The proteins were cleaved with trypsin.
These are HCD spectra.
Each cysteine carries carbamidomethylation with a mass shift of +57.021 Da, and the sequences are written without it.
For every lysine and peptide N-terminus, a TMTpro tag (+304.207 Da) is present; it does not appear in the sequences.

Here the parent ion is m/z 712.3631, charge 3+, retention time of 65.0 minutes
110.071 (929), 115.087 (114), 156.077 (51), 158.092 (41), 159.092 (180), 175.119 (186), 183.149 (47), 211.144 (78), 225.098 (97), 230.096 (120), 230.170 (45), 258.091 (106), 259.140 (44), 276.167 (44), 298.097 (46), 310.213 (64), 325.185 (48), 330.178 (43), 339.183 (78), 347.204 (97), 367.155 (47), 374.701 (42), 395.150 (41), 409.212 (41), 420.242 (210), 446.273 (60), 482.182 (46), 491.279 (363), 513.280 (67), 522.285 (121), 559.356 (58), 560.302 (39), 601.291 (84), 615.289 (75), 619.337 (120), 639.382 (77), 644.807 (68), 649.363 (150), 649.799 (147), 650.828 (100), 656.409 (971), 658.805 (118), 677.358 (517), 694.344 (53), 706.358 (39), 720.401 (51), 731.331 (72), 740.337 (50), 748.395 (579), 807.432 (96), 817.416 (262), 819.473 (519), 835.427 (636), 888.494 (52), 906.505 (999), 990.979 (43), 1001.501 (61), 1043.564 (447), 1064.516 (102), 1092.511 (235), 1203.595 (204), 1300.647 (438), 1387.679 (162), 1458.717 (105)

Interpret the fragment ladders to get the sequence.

The precursor appears at m/z 712.3631 with charge 3+; its neutral mass is 2134.067 Da.

The y series goes from the C-terminus, and its starting value is water plus a proton (19.018):
y1 175.119: +156.101 = R
y2 276.167: +101.048 = T
y3 347.204: +71.037 = A
y4 446.273: +99.069 = V
y5 559.356: +113.083 = L/I
y6 656.409: +97.053 = P
y7 819.473: +163.064 = Y
y8 906.505: +87.032 = S
y9 1043.564: +137.059 = H
y10 1203.595: +160.031 = C(+57.02)
y11 1300.647: +97.052 = P
y12 1387.679: +87.032 = S
y13 1458.717: +71.038 = A
Last y ion to whole peptide (MH+): 676.36 = possibly W + W, after taking off the terminal +304.21

b ions in order from the N-terminus, measured from a proton (1.007):
b1 420.242: +419.235 = D with the terminal +304.21
b2 491.279: +71.037 = A
b3 677.358: +186.079 = W
b4 748.395: +71.037 = A
b5 835.427: +87.032 = S
b7 1092.511: +257.084 = a mass that would fit C(+57.02) + P, or E + Q

The peptide that matches is DAWASPCHSYPLVATR, with a calculated mass of 2134.059 Da. The mass differences alone cannot distinguish L from I.

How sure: secure
Fragment ions:
  110.071 imm H
  158.092 y1-NH3
  159.092 imm W
  175.119 y1
  183.149 int(PL-CO)
  211.144 int(PL)
  225.098 int(HS)
  230.096 int(PC-CO)
  258.091 int(PC)
  259.140 y2-NH3
  276.167 y2
  298.097 int(CH)
  310.213 int(PLV)
  330.178 y3-NH3
  347.204 y3
  395.150 int(PCH)
  420.242 b1
  446.273 y4
  482.182 int(SPCH)
  491.279 b2
  513.280 y9-H2O++
  522.285 y9++
  559.356 y5
  615.289 b8++
  639.382 y6-NH3
  649.363 a3
  649.799 b9-H2O++
  650.828 y11++
  656.409 y6
  658.805 b9++
  677.358 b3
  694.344 y12++
  706.358 precursor-H2O+++
  720.401 a4
  731.331 b10-H2O++
  740.337 b10++
  748.395 b4
  807.432 a5
  817.416 b5-H2O
  819.473 y7
  835.427 b5
  888.494 y8-H2O
  906.505 y8
  1043.564 y9
  1064.516 a7
  1092.511 b7
  1203.595 y10
  1300.647 y11
  1387.679 y12
  1458.717 y13